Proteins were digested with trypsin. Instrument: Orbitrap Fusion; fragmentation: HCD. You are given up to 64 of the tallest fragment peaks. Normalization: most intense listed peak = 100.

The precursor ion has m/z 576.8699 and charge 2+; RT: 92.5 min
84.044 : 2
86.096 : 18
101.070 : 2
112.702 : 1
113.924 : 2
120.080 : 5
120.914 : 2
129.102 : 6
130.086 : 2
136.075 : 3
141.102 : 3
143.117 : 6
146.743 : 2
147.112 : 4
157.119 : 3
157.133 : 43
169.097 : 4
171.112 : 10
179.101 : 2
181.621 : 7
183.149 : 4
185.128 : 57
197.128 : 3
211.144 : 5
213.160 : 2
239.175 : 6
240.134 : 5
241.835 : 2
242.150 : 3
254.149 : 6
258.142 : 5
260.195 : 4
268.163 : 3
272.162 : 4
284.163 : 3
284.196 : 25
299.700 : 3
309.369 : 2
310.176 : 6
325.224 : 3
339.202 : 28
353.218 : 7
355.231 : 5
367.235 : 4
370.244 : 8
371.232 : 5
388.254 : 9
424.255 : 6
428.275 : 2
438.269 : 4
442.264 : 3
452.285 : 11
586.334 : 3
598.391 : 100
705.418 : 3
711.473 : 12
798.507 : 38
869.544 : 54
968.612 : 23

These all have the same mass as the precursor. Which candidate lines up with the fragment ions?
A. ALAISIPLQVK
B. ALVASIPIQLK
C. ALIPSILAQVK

Candidate B.

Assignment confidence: confident, 99%
Peak identities:
147.112: y1
260.195: y2
388.254: y3
598.391: y5
299.700: y5^2
711.473: y6
798.507: y7
869.544: y8
968.612: y9
185.128: b2
284.196: b3
355.231: b4
442.264: b5
129.102: y1-H2O
130.086: y1-NH3
370.244: y3-H2O
371.232: y3-NH3
424.255: b5-H2O
157.133: a2
143.117: int. VA-CO
171.112: int. VA
183.149: int. IP-CO
211.144: int. IP
213.160: int. LV
240.134: int. VAS-H2O
242.150: int. IQ
254.149: int. ASI-H2O
258.142: int. VAS
272.162: int. ASI
339.202: int. PIQ
452.285: int. IPIQ
84.044: immonium Q-NH3
86.096: immonium L/I
101.070: immonium Q